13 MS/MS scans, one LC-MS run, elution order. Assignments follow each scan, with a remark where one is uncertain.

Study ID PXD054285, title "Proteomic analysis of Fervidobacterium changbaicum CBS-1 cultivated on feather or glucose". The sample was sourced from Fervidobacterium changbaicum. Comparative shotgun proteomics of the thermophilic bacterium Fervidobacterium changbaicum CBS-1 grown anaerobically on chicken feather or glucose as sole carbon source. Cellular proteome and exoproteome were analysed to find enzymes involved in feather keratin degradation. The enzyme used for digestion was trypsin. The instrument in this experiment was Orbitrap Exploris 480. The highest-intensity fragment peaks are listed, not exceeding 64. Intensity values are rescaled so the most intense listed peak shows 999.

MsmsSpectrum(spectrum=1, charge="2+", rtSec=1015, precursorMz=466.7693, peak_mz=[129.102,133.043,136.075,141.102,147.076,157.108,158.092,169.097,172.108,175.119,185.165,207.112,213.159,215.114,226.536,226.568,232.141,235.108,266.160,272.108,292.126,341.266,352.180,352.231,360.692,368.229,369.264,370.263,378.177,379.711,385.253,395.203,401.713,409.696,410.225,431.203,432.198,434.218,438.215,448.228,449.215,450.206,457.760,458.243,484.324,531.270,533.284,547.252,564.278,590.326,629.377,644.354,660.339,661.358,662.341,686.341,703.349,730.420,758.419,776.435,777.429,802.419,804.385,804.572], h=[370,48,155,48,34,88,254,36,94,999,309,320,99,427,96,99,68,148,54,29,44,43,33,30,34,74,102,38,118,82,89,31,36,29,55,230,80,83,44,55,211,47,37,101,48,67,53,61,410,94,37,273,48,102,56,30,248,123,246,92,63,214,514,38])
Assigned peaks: 175.12 = y1 | 564.28 = y4 | 360.69 = y5++ | 410.23 = y6++ | 213.16 = b2 | 369.26 = b3 | 629.38 = b5 | 758.42 = b6 | 379.71 = b6++ | 157.11 = y1-H2O | 158.09 = y1-NH3 | 449.22 = y3-H2O | 547.25 = y4-NH3 | 703.35 = y5-NH3 | 352.18 = y5-NH3++ | 802.42 = y6-NH3 | 401.71 = y6-NH3++ | 352.23 = b3-NH3 | 185.17 = a2 | 341.27 = a3 | 730.42 = a6 | 457.76 = precursor-H2O++ | 136.08 = imm Y
Sequence: IVRPYER
Assignment confidence: medium

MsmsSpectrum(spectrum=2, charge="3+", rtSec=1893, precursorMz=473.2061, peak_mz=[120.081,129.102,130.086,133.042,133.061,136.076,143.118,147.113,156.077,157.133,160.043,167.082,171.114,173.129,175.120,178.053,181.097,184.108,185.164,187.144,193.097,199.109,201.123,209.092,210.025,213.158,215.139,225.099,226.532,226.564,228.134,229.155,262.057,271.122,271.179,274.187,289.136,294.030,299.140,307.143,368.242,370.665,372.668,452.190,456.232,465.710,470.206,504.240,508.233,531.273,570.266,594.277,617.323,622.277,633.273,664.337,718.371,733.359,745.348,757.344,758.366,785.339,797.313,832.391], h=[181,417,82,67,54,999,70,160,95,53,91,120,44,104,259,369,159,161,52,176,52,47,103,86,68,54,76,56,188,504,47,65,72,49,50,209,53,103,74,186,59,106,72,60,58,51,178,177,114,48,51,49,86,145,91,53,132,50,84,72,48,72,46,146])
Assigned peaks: 147.11 = y1 | 307.14 = y2 | 470.21 = y3 | 633.27 = y4 | 508.23 = b4 | 622.28 = b5 | 785.34 = b6 | 129.10 = y1-H2O | 130.09 = y1-NH3 | 271.12 = b2-NH3 | 594.28 = a5 | 757.34 = a6 | 133.04 = imm C(cam) | 136.08 = imm Y
Sequence: MRGYNYYYC[+57.0215]K
Assignment confidence: high
Mass error: +0.7 ppm; Share of listed intensity explained: 34%

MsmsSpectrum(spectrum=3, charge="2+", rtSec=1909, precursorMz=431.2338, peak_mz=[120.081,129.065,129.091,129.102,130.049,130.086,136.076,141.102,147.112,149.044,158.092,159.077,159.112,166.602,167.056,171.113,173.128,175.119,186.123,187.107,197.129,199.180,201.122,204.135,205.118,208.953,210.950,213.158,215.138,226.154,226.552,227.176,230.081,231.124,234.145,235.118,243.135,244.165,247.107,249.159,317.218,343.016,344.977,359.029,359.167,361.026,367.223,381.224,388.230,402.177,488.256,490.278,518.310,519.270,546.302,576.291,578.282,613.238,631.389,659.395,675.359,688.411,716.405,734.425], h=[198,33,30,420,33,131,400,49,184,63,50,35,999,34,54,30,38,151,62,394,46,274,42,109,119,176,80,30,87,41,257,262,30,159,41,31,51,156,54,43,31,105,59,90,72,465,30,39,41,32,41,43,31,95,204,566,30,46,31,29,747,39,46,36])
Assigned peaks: 175.12 = y1 | 388.23 = y3 | 519.27 = y4 | 576.29 = y5 | 675.36 = y6 | 187.11 = b2 | 158.09 = y1-NH3 | 159.11 = a2
Sequence: SVVGMNVR
Assignment confidence: fairly high
Mass error: -0.9 ppm; Share of listed intensity explained: 36%

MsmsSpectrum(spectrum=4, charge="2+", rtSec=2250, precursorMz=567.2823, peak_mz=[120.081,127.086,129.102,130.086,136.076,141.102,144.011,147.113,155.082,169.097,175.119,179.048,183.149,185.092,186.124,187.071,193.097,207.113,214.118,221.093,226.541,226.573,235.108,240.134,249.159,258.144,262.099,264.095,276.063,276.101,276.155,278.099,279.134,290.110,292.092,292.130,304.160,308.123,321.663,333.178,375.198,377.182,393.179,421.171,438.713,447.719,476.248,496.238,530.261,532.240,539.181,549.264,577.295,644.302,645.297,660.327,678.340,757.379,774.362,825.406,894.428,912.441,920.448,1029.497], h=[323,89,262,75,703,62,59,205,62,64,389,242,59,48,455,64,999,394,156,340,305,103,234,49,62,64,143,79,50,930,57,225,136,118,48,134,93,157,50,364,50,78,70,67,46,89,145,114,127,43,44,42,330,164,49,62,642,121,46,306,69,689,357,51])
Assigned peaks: 175.12 = y1 | 304.16 = y2 | 530.26 = y4 | 644.30 = y5 | 757.38 = y6 | 920.45 = y7 | 214.12 = b2 | 377.18 = b3 | 186.12 = a2 | 136.08 = imm Y
Sequence: NVYLNPEER
Assignment confidence: fairly high
Mass error: -1.1 ppm; Share of listed intensity explained: 22%

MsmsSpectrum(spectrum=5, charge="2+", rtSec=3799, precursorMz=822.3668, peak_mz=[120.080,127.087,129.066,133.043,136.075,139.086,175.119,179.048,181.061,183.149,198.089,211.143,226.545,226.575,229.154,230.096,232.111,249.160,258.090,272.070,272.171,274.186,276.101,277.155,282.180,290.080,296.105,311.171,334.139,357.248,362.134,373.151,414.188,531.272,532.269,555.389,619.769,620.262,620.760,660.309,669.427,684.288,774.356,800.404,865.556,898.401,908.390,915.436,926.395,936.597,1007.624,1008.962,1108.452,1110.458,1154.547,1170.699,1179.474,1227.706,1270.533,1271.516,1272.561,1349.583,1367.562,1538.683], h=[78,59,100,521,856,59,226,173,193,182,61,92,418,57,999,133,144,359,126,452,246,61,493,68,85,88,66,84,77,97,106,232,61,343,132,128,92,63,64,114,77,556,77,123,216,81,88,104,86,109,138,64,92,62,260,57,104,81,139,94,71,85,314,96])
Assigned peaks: none
Sequence: unassigned

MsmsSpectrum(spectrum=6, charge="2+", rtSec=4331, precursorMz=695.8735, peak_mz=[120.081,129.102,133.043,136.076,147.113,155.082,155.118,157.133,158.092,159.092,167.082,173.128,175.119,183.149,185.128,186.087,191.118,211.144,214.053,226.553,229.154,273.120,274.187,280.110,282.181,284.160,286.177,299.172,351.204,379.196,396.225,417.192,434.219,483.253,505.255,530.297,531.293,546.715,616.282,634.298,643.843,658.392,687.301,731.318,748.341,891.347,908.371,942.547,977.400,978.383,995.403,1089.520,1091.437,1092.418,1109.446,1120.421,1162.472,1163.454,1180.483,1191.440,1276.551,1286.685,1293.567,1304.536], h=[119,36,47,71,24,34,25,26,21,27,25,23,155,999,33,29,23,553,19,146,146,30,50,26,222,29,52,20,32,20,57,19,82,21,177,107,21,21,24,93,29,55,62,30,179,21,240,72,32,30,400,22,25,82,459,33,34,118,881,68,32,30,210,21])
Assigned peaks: none
Sequence: unassigned

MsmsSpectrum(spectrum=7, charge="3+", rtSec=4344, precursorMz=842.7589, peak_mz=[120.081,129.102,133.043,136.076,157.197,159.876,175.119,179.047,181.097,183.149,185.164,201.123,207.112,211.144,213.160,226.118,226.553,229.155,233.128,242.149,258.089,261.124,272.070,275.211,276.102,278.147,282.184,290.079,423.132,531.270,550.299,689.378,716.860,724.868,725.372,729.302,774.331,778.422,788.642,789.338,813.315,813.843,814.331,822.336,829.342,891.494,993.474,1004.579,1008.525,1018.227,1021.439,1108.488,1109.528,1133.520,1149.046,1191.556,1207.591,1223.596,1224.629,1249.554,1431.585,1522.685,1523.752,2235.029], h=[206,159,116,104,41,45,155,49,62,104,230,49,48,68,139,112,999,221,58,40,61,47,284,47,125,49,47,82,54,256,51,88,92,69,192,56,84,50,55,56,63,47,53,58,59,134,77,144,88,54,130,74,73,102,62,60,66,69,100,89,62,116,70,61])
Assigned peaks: 275.21 = y2 | 689.38 = y6 | 1133.52 = y10 | 1522.69 = y13 | 213.16 = b2 | 778.42 = b7 | 891.49 = b8 | 1004.58 = b9 | 129.10 = y1-H2O | 1149.05 = y20-NH3++ | 185.16 = a2 | 136.08 = imm Y
Sequence: IVELADHILPYEDDDVADEVKK
Assignment confidence: fairly high
Mass error: +0.5 ppm; Share of listed intensity explained: 20%

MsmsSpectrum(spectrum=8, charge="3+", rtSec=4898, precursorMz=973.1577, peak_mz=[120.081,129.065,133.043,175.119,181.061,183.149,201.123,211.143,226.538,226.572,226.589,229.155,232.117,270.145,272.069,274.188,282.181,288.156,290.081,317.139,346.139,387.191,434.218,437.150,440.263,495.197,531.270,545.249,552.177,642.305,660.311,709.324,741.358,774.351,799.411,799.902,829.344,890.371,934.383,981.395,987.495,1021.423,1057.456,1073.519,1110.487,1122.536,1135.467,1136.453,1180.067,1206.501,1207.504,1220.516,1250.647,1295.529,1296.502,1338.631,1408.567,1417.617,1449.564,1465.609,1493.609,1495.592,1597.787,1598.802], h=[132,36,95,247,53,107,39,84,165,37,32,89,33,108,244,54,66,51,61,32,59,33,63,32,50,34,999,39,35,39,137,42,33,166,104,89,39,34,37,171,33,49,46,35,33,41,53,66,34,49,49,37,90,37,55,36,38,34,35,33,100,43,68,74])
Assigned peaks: 1250.65 = y11 | 1597.79 = y14 | 799.41 = y14++ | 288.16 = b3 | 1180.07 = b22++ | 201.12 = y2-NH3 | 270.15 = b3-H2O | 120.08 = imm F | 1598.80 = y14 M+1
Sequence: STVLSADVTALFDPSYPDVHDKQNVAK
Assignment confidence: low

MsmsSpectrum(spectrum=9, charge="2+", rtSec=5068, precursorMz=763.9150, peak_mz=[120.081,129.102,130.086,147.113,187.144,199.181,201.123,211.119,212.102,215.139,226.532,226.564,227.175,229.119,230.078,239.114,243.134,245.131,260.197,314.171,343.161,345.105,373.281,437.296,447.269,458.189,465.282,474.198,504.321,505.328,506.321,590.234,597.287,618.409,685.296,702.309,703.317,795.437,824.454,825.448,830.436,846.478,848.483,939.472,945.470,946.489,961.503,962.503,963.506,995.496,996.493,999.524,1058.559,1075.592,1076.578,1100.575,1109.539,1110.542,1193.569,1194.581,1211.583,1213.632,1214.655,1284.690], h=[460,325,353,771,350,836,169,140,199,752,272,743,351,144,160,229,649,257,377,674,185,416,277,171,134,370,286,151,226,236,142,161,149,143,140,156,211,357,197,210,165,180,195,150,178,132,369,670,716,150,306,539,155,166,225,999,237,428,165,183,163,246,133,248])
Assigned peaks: 795.44 = y7 | 999.52 = y9 | 1100.58 = y10 | 1284.69 = y12 | 243.13 = b2 | 314.17 = b3 | 215.14 = a2 | 120.08 = imm F
Sequence: IEAITGFSSLAYVR
Assignment confidence: fairly high
Mass error: +0.9 ppm; Share of listed intensity explained: 24%

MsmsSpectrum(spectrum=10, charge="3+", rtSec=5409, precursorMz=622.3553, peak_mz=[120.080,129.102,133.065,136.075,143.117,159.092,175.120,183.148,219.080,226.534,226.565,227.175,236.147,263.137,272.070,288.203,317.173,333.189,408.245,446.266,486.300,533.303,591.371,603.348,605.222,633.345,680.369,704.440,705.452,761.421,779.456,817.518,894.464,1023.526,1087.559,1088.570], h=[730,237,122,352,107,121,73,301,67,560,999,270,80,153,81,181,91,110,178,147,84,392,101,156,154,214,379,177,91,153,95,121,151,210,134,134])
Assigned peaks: 175.12 = y1 | 288.20 = y2 | 603.35 = y5 | 761.42 = y7 | 591.37 = b5 | 704.44 = b6 | 817.52 = b7
Sequence: NIHLILIGTESALSDLR
Assignment confidence: fairly high
Mass error: +1.2 ppm; Share of listed intensity explained: 12%

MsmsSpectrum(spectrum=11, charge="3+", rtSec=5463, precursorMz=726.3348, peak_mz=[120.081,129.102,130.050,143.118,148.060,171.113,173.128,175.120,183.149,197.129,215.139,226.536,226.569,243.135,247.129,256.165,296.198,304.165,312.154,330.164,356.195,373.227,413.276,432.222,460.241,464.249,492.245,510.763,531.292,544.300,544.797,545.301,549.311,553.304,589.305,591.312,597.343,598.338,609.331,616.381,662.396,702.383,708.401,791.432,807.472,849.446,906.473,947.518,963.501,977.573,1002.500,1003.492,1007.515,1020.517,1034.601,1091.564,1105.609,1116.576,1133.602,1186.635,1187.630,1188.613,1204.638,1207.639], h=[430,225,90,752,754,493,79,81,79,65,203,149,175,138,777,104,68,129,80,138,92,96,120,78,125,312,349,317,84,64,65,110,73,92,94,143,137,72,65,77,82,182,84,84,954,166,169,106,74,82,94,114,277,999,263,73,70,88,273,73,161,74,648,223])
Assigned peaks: none
Sequence: no peptide assigned

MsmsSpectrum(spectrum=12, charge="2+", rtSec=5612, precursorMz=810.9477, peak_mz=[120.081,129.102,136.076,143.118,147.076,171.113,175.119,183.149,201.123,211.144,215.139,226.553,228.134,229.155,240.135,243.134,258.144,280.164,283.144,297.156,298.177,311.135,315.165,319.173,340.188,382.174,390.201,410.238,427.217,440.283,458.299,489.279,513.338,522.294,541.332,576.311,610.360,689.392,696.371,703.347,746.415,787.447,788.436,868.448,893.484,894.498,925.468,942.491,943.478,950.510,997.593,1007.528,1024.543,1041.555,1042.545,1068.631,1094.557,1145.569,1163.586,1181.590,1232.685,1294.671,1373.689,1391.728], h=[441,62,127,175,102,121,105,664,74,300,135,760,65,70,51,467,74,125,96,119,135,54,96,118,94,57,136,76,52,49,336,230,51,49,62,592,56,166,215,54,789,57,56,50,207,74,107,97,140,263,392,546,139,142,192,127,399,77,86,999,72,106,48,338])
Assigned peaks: 458.30 = y4 | 787.45 = y7 | 997.59 = y9 | 1068.63 = y10 | 243.13 = b2 | 390.20 = b3 | 1163.59 = b10 | 129.10 = y1-H2O | 440.28 = y4-H2O | 703.35 = b6-H2O | 1145.57 = b10-H2O | 215.14 = a2 | 280.16 = SIP-H2O internal | 298.18 = SIP internal | 340.19 = PIE internal | 382.17 = FYA internal | 427.22 = PIES internal | 120.08 = imm F | 136.08 = imm Y
Sequence: IEFYAPIESIPTIK
Assignment confidence: fairly high
Mass error: -0.1 ppm; Share of listed intensity explained: 24%

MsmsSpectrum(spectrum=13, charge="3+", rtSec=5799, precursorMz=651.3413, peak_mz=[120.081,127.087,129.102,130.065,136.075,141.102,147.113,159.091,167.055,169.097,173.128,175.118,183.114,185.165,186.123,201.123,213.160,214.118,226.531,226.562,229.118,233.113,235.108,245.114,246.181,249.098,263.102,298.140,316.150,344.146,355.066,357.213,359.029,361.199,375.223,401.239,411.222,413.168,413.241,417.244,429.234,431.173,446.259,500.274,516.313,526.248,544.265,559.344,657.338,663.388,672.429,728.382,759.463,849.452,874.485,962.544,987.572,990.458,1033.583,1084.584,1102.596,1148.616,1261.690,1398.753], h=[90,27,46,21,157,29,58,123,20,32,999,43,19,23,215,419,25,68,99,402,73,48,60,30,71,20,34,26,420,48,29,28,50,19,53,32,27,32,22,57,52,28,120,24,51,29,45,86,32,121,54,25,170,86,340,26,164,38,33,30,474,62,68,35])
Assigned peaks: 175.12 = y1 | 417.24 = y3 | 516.31 = y4 | 663.39 = y5 | 849.45 = y6 | 962.54 = y7 | 1033.58 = y8 | 1148.62 = y9 | 1261.69 = y10 | 1398.75 = y11 | 214.12 = b2 | 990.46 = b9 | 186.12 = a2 | 120.08 = imm F | 159.09 = imm W
Sequence: NVNPEHLDALWFVLER
Assignment confidence: high
Mass error: +3.5 ppm; Share of listed intensity explained: 18%
Probable second peptide in the scan: SLDLDSIIAEVK, charge 2, m/z 651.86; its peaks: 147.11 = y1 | 201.12 = b2 | 246.18 = y2 | 316.15 = b3 | 375.22 = y3 | 429.23 = b4 | 446.26 = y4 | 559.34 = y5 | 672.43 = y6 | 759.46 = y7 | 874.49 = y8 | 987.57 = y9 | 1102.60 = y10